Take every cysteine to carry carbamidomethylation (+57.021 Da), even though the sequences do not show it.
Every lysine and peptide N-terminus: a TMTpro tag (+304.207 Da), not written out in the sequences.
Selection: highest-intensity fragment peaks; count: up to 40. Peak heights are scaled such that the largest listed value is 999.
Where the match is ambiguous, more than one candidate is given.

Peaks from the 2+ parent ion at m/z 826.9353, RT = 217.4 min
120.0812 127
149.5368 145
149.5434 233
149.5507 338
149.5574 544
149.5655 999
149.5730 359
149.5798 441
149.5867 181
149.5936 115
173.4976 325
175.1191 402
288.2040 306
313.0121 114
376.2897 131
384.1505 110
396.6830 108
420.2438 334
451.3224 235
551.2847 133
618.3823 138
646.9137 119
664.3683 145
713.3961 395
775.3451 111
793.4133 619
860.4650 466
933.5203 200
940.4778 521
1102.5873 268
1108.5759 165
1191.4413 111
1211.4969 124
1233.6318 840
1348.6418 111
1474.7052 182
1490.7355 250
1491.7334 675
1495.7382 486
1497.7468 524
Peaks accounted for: 120.0812 is Imm-F, 175.1191 is y1, 288.2040 is y2, 420.2438 is b1, 551.2847 is b2, 664.3683 is b3, 713.3961 is y6, 793.4133 is b4, 860.4650 is y7, 940.4778 is b5, 1102.5873 is y9, 1108.5759 is b7, 1233.6318 is y10, 1348.6418 is b9-NH3
Top candidate: DMLEFPAQELR
Probability correct: 99%
Modifications: only the fixed ones | Molecular formula: C67[13C]7H118N16[15N]2O22S | Calculated monoisotopic mass: 1651.8564 Da | Intensity explained: 40% | Cleavages seen: 8 of 10 | Source protein: Transcription elongation factor SPT5 (Supt5h, O55201) | Protein positions: 457-467 | Organism: Mus musculus | Residues whose order the peaks leave open: P6-A7, Q8-E9

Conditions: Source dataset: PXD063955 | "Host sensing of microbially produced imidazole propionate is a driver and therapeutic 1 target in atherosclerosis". Species of origin: Mus musculus. Proteins were subjected to digestion with trypsin. Spectra from Orbitrap Fusion, fragmentation method HCD.